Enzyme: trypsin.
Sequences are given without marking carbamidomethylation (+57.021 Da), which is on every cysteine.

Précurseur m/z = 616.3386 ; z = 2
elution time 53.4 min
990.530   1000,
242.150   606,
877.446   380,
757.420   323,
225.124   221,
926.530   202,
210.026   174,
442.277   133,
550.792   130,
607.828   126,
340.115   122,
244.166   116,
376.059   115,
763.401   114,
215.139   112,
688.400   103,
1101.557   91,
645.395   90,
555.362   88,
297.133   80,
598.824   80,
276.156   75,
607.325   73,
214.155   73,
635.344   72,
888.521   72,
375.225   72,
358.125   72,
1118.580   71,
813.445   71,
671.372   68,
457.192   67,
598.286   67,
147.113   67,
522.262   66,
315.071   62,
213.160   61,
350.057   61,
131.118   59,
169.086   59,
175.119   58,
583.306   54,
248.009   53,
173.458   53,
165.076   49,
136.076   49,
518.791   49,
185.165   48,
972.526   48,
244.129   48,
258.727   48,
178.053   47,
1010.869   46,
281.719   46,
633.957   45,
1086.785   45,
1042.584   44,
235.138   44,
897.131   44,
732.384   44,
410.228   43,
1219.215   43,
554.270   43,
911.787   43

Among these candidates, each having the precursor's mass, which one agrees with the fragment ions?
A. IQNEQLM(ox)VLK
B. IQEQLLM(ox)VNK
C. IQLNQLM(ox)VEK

Candidate C. Counting the matched b and y ions gives 4 for A, 4 for B and 10 for C.

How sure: 0.99
Labelled peaks:
147.113	y1
276.156	y2
375.225	y3
522.262	y4
635.344	y5
763.401	y6
877.446	y7
990.530	y8
1118.580	y9
242.150	b2
813.445	y7-CH4SO
926.530	y8-CH4SO
972.526	y8-H2O
1101.557	y9-NH3
550.792	y9-H2O++
225.124	b2-NH3
214.155	a2
607.828	precursor-NH3++